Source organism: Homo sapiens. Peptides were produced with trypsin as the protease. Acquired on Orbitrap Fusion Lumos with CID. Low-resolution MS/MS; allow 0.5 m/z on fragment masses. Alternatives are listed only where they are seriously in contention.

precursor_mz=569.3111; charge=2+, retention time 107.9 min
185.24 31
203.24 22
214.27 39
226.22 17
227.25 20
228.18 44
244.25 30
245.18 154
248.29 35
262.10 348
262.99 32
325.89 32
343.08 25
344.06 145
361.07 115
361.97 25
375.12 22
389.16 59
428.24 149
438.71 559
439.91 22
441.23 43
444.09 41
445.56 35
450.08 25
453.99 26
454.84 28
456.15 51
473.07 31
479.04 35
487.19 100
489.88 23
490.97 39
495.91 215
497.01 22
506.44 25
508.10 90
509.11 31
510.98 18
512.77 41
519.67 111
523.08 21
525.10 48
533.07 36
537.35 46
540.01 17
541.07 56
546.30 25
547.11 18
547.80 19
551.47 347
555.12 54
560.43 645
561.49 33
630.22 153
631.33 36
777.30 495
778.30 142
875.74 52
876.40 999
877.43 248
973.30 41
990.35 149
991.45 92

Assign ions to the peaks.
262.10 y(2) | 344.06 y(3)-17 | 361.07 y(3) | 361.97 y(3) M+1 | 444.09 b(2) | 508.10 y(4) | 509.11 y(4) M+1 | 560.43 p-18^2 | 630.22 b(3) | 631.33 b(3) M+1 | 777.30 b(4) | 778.30 b(4) M+1 | 876.40 b(5) | 877.43 b(5) M+1 | 990.35 b(6) | 991.45 b(6) M+1

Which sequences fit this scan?
1. [TMT6plex]-LTWFVNE, confident, 99%